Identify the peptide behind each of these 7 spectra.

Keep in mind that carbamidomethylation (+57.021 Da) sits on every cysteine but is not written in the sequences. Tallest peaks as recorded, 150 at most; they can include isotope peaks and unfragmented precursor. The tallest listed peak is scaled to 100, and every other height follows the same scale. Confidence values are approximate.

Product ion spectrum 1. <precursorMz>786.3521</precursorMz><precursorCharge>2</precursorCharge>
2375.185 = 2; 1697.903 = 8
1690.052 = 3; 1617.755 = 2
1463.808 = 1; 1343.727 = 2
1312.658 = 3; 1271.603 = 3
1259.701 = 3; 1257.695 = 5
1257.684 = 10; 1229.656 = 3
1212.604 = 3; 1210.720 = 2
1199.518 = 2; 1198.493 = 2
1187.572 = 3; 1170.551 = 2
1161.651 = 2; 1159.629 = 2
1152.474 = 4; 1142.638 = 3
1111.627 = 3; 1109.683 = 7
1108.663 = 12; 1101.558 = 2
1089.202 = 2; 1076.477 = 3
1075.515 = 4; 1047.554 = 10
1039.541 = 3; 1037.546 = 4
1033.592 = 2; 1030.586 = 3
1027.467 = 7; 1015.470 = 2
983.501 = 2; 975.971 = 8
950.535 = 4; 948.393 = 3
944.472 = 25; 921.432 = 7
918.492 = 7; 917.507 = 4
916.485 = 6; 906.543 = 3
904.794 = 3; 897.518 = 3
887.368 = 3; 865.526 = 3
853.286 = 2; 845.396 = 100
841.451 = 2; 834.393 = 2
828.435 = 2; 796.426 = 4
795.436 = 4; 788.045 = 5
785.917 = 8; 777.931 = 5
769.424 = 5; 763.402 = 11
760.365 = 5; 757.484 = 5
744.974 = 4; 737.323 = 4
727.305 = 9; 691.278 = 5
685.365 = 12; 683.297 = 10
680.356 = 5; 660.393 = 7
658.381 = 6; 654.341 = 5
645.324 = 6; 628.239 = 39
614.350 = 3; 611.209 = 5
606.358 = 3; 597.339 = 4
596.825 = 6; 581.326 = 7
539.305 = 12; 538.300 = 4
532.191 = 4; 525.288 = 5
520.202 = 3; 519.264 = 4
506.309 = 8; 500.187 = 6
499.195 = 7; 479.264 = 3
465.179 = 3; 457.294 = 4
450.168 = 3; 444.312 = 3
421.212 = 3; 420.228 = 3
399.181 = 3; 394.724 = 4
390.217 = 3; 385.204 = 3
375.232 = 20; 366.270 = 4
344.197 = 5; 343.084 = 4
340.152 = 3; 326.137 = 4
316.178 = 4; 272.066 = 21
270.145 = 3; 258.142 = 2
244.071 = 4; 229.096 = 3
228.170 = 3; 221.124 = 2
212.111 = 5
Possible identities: {"[Gln->pyro-Glu]-QCLNEVCFYSLR": 0.99}
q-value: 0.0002
From protein: Microfibrillar-associated protein 2 (MFAP2, P55001)
Position in protein: 116-127
Peak identities: 845.396 y6; 628.239 b5; 944.472 y7; 272.066 b2; 375.232 y3; 685.365 y5; 727.305 b6; 499.195 b4; 611.209 b5-NH3; 244.071 a2; 538.300 y4; 1187.572 y9

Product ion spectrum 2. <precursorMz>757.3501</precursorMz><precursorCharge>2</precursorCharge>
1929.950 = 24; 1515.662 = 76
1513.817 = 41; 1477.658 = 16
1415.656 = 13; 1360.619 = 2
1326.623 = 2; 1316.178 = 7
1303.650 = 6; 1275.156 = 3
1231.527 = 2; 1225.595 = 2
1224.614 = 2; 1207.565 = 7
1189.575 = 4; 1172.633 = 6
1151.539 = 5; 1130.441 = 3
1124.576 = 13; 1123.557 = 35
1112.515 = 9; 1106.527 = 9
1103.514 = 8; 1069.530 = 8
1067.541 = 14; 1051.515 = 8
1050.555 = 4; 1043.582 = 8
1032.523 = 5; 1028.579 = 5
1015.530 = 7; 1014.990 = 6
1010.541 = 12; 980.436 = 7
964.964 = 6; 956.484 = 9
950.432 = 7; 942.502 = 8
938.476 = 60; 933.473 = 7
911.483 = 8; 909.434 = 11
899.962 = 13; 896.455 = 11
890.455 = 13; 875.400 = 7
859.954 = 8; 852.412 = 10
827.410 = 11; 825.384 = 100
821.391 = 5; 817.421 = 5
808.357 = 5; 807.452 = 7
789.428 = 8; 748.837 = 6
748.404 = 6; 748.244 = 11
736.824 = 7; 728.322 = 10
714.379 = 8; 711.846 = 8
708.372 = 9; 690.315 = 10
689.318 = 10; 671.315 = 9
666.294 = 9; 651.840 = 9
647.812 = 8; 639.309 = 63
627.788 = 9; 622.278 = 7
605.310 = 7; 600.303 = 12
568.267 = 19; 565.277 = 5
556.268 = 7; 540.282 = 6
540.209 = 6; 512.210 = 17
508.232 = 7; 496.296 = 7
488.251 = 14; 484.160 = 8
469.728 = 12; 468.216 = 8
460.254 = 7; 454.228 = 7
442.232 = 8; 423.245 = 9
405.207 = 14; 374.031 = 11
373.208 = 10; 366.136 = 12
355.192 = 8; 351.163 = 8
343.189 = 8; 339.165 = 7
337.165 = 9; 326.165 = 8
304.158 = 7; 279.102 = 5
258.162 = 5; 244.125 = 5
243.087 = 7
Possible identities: {"DSSTGQLWAYTER": 0.99}
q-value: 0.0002
From protein: Vacuolar protein sorting-associated protein 18 homolog (VPS18, Q9P253)
Position in protein: 372-384
Peak identities: 825.384 y6; 639.309 y5; 938.476 y7; 1123.557 y9; 568.267 y4; 405.207 y3; 689.318 b7; 1106.527 y9-NH3; 647.812 y11-NH3++; 304.158 y2; 622.278 y5-NH3; 1207.565 y10-NH3; 875.400 b8; 748.837 prec-NH3++; 808.357 y6-NH3; 1224.614 y10

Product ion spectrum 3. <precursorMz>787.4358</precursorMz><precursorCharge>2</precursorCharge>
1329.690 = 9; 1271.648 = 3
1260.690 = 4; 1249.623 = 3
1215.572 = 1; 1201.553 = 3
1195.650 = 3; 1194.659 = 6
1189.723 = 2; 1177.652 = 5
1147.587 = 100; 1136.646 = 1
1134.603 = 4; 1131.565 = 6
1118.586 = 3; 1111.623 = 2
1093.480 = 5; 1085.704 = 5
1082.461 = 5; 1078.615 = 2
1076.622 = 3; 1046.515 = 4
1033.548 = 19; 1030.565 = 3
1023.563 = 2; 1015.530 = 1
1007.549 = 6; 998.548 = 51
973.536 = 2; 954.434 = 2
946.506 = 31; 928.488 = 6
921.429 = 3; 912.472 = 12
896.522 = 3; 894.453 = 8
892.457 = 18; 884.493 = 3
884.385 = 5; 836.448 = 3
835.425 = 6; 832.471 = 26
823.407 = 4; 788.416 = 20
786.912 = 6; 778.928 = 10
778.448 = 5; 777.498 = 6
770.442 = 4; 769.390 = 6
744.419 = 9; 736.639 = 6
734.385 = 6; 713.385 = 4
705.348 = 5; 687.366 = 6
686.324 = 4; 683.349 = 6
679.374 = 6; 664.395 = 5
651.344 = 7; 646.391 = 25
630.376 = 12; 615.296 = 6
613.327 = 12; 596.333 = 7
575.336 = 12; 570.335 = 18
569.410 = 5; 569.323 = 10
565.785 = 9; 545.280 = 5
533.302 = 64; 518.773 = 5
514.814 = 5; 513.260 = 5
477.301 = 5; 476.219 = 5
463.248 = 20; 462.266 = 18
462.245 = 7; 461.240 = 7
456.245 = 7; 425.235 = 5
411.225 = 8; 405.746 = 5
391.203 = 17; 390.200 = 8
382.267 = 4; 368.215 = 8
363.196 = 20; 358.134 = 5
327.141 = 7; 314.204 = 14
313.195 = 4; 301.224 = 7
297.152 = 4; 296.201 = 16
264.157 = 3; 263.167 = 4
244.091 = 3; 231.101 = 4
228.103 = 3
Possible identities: {"LSLLNSNWIAVTSR": 0.99}
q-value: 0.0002
From protein: Dystrophin (DMD, P11532)
Position in protein: 1653-1666
Peak identities: 1147.587 y10; 533.302 y5; 946.506 y8; 832.471 y7; 646.391 y6; 363.196 y3; 1033.548 y9; 462.266 y4; 296.201 b3-H2O; 314.204 b3; 778.928 prec-NH3++; 565.785 y10-NH3++; 1194.659 b11-NH3; 928.488 b8; 778.448 prec-H2O++; 1260.690 y11; 1023.563 b9-H2O; 1015.530 y9-H2O

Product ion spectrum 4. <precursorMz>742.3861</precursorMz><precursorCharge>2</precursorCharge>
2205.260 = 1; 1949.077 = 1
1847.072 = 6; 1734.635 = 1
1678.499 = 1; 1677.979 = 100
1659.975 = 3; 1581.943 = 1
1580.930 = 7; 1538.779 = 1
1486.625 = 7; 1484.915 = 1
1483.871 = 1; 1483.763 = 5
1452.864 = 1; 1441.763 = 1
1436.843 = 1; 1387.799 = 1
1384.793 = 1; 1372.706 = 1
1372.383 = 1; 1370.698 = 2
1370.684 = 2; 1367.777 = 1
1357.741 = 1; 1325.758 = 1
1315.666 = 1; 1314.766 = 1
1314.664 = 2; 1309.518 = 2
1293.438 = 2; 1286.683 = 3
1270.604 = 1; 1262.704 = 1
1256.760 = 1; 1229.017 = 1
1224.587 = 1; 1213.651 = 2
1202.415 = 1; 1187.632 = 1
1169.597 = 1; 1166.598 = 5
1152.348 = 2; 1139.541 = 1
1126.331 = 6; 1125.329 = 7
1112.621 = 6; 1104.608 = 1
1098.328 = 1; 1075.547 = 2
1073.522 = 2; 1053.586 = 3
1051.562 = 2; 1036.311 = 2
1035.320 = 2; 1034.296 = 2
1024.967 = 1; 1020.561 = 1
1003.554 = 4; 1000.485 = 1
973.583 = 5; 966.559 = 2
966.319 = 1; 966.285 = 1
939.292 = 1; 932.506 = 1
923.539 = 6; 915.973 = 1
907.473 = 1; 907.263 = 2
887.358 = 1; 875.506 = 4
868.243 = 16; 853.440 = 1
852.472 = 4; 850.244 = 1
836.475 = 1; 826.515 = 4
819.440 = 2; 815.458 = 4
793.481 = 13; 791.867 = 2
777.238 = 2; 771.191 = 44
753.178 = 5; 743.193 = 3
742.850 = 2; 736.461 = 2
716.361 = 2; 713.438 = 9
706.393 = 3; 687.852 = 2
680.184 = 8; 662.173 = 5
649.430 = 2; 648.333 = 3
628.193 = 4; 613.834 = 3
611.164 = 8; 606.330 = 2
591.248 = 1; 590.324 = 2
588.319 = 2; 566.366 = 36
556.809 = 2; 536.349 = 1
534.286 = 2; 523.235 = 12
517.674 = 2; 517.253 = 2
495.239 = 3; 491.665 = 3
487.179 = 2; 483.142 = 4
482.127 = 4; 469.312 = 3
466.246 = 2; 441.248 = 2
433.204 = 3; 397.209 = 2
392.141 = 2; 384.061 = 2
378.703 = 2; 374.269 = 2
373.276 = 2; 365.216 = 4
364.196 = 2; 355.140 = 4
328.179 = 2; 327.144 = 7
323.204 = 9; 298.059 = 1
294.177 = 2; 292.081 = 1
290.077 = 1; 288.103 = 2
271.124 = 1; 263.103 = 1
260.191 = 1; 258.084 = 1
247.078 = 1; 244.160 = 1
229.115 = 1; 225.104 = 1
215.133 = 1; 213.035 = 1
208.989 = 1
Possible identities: {"LGFDEEGSLYILK": 0.90}
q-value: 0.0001
From protein: Calsequestrin-2 (CASQ2, O14958)
Position in protein: 106-118
Peak identities: 793.481 y7; 1483.763 prec; 1166.598 y10; 433.204 b4; 648.333 y11-H2O++; 649.430 y5; 1370.684 y12; 1051.562 y9; 736.461 y6; 373.276 y3; 536.349 y4; 1224.587 b11

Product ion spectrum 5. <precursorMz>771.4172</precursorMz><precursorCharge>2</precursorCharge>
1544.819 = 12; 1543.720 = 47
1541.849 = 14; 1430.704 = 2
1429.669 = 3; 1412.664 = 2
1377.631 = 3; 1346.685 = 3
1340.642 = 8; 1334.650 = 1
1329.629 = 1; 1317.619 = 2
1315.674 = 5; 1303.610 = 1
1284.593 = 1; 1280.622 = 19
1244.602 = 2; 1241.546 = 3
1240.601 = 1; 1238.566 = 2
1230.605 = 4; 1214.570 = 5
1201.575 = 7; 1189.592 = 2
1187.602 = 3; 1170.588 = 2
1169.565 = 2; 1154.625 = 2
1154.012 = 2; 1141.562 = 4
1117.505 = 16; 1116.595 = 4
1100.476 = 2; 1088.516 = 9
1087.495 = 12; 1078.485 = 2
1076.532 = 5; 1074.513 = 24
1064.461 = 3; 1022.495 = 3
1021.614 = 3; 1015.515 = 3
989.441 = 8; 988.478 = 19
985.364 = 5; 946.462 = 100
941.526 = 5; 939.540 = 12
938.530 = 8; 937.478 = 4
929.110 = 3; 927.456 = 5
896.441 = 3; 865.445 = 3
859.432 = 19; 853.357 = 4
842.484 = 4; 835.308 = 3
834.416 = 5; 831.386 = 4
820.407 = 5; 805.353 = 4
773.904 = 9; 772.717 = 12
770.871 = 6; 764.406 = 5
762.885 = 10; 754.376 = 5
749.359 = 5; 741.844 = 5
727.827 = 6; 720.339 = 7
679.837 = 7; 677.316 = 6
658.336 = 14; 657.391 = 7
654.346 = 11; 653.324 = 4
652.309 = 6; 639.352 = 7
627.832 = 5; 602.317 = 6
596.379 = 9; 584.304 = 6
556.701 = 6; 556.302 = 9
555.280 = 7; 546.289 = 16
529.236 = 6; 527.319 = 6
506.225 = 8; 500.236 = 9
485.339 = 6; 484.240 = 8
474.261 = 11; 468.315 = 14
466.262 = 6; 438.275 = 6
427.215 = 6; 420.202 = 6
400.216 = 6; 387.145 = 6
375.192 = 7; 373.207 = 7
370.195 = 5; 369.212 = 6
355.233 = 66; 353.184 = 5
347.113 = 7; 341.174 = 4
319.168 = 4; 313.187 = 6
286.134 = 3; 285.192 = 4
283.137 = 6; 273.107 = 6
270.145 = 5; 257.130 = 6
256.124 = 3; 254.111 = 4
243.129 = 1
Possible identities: {"LLQIQPTQVSDSGR": 0.90}
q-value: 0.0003
From protein: Hemicentin-2 (HMCN2, Q8NDA2)
Position in protein: 2703-2716
Peak identities: 946.462 y9; 355.233 b3; 1074.513 y10; 468.315 b4; 658.336 y12++; 596.379 b5; 1315.674 y12; 319.168 y3; 831.386 y8-H2O; 1187.602 y11; 1021.614 b9; 1170.588 y11-NH3

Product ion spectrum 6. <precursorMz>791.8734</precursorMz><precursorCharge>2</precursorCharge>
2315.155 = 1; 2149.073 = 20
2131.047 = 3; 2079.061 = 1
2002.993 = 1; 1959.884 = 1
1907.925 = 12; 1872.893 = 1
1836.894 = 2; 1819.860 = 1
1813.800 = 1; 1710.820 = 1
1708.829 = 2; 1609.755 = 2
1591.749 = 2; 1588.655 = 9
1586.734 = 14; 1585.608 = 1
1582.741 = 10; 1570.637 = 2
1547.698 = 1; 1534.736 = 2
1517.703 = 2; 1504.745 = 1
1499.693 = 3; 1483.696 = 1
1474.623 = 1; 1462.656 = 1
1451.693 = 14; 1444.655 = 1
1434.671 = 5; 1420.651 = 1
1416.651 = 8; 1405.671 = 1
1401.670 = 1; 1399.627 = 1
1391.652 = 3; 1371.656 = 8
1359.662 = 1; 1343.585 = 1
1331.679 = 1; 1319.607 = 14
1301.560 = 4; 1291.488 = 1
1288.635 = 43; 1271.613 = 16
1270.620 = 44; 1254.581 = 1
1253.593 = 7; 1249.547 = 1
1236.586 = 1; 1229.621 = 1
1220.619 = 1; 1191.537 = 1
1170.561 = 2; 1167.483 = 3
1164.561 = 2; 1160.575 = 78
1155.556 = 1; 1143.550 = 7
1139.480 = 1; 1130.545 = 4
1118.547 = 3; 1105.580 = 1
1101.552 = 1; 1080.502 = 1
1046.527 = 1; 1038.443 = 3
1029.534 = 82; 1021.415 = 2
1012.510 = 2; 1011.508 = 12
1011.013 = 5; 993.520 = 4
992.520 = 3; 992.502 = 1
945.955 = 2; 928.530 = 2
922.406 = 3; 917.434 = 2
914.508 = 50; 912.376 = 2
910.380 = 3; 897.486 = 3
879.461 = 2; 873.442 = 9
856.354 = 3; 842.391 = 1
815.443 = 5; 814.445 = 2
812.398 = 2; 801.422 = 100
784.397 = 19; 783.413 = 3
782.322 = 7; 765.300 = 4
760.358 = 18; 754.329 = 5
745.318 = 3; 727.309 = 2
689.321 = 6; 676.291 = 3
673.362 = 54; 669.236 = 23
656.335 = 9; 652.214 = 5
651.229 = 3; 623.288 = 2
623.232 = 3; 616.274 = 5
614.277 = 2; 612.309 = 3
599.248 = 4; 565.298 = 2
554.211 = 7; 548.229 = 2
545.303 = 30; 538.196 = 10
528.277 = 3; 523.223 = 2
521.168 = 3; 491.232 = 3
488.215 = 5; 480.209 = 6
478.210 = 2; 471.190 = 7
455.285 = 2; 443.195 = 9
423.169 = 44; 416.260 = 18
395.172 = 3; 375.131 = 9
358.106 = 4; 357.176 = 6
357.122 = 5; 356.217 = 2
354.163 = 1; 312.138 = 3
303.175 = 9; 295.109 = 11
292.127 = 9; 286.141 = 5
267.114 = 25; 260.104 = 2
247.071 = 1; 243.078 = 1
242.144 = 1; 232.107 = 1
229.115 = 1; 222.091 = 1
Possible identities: {"MYQMDIQQELQR": 0.99}
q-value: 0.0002
From protein: Apolipoprotein B-100 (APOB, P04114)
Position in protein: 2523-2534
Peak identities: 801.422 y6; 1029.534 y8; 1160.575 y9; 673.362 y5; 914.508 y7; 1270.620 y10-H2O; 423.169 b3; 1288.635 y10; 545.303 y4; 267.114 a2; 669.236 b5; 784.397 y6-NH3; 416.260 y3; 1271.613 y10-H2O isotope; 1451.693 y11; 295.109 b2; 538.196 int. YQMD; 1582.741 prec; 292.127 int. YQ; 303.175 y2; 375.131 int. QMD; 656.335 y5-NH3; 782.322 b6; 1143.550 y9-NH3; 554.211 b4; 357.176 int. DIQ; 754.329 a6; 1434.671 y11-NH3; 488.215 int. QMDI; 652.214 b5-NH3; 765.300 b6-NH3; 1167.483 b9; 783.413 y6-H2O; 651.229 b5-H2O; 395.172 a3; 1038.443 b8; 910.380 b7; 528.277 y4-NH3; 897.486 y7-NH3; 1021.415 b8-NH3; 260.104 int. QM; 1139.480 a9

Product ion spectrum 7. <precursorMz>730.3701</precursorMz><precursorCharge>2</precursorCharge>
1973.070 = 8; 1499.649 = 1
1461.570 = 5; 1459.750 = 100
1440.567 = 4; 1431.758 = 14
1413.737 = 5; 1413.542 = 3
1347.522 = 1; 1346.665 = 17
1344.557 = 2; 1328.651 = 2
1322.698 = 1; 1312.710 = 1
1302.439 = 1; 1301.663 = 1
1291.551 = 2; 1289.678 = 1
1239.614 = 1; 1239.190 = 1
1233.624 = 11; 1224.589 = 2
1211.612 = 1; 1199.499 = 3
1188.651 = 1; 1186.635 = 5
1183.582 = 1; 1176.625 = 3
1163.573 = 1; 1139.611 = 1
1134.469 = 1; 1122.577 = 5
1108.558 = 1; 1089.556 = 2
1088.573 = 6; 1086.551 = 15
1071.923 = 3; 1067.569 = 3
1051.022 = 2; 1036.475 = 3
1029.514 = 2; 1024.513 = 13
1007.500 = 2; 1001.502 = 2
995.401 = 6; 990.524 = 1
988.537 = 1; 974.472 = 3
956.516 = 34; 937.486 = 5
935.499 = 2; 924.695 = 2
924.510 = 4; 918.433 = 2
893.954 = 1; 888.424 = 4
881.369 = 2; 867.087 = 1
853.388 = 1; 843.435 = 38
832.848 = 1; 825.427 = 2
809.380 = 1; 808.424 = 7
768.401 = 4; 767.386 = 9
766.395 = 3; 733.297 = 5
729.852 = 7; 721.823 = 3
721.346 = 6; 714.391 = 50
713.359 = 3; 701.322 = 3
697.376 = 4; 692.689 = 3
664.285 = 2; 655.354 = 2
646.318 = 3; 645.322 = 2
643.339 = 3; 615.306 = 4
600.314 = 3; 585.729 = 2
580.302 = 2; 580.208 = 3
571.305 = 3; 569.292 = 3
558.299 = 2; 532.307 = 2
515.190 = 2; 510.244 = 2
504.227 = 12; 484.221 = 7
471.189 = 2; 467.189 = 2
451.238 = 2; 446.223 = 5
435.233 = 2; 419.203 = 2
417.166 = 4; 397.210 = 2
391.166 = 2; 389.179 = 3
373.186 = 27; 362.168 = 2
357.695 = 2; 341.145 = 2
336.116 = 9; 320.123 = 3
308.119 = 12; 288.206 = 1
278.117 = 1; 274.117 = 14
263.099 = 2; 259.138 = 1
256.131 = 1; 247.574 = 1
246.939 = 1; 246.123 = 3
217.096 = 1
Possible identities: {"SWVMIEPSGAVQR": 0.90}
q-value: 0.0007
From protein: Matrix-remodeling-associated protein 5 (MXRA5, Q9NR99)
Position in protein: 475-487
Peak identities: 714.391 y7; 843.435 y8; 956.516 y9; 373.186 b3; 274.117 b2; 504.227 b4; 1186.635 y11; 697.376 y7-NH3; 600.314 y6-NH3; 246.123 a2; 825.427 y8-H2O; 357.695 y7++

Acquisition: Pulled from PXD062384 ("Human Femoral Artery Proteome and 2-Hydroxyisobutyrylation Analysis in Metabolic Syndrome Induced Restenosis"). The sample originates from Homo sapiens. Digestion enzyme: trypsin. Instrument | timsTOF Pro. Where isotope peaks gave a fragment's charge, it was converted to its singly charged m/z.